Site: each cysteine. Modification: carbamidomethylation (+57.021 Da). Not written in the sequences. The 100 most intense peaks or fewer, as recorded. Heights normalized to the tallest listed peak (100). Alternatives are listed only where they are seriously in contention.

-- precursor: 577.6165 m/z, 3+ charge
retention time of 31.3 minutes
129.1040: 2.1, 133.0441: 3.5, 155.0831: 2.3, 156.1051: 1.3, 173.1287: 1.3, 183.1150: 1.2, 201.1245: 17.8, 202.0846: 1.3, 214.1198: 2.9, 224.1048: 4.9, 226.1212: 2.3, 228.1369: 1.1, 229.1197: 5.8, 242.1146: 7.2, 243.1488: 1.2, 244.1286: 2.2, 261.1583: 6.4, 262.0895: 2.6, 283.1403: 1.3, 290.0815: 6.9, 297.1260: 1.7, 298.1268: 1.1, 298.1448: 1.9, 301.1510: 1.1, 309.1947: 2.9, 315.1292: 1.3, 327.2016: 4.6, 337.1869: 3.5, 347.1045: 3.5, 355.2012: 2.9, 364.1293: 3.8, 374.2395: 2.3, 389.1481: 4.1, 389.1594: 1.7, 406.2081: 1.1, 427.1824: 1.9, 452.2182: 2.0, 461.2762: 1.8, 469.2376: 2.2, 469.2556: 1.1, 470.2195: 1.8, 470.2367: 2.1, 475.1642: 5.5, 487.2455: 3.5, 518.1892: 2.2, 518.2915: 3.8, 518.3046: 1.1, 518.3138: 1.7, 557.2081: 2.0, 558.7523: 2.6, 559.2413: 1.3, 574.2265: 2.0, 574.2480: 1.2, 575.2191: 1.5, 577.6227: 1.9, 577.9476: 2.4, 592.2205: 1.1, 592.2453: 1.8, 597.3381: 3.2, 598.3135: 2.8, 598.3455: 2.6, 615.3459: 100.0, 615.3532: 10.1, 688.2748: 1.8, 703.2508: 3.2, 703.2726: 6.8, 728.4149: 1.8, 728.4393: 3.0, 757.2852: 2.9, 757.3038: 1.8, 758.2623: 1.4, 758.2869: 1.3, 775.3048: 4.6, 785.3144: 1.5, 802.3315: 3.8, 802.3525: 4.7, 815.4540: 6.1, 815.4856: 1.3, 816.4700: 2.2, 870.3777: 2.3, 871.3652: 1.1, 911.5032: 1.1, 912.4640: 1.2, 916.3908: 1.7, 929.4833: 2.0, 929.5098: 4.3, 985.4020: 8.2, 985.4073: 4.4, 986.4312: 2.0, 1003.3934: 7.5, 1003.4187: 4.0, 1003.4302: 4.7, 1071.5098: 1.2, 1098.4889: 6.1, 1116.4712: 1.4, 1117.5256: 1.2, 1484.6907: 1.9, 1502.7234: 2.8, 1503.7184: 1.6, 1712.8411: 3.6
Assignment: DICEGQVNSLPGSINK - very high, 99%
Modifications: only the fixed ones; Molecular formula: C71H119N21O27S; Theoretical neutral mass: 1729.8305 Da; Share of listed intensity explained: 67%; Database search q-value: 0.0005; Protein: Complement C3 (C3, P01027); Residues: 1156-1171; Taxon: Mus musculus; Order not shown by the fragments: D1-I2, N15-K16
Fragment matches:
  129.1040 y(1)-H2O
  133.0441 imm. C(cam)
  155.0831 internal PG
  201.1245 a(2)
  202.0846 internal NS
  214.1198 internal VN
  224.1048 internal PGS-H2O
  228.1369 internal QV
  229.1197 b(2)
  242.1146 internal PGS
  244.1286 y(2)-NH3
  261.1583 y(2)
  283.1403 internal VNS-H2O
  290.0815 internal CE
  301.1510 internal VNS
  315.1292 internal EGQ
  347.1045 internal CEG
  355.2012 internal SLPG
  374.2395 y(3)
  389.1481 b(3)
  461.2762 y(4)
  469.2376 internal PGSIN
  475.1642 internal CEGQ
  518.1892 b(4)
  518.2915 y(5)
  557.2081 b(5)-H2O
  575.2191 b(5)
  577.6227 precursor+++
  597.3381 y(6)-H2O
  598.3135 y(6)-NH3
  615.3459 y(6)
  703.2726 b(6)
  728.4393 y(7)
  785.3144 b(7)-NH3
  802.3315 b(7)
  815.4540 y(8)
  911.5032 y(9)-H2O
  912.4640 y(9)-NH3
  916.3908 b(8)
  929.5098 y(9)
  985.4020 b(9)-H2O
  1003.4187 b(9)
  1098.4889 b(10)-H2O
  1484.6907 y(14)-H2O
  1502.7234 y(14)
  1503.7184 y(14) isotope

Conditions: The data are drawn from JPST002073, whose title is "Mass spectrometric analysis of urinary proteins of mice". The analysed material came from Mus musculus. Sample details: material: urine. The digesting enzyme was trypsin. Spectrometer: TripleTOF 5600.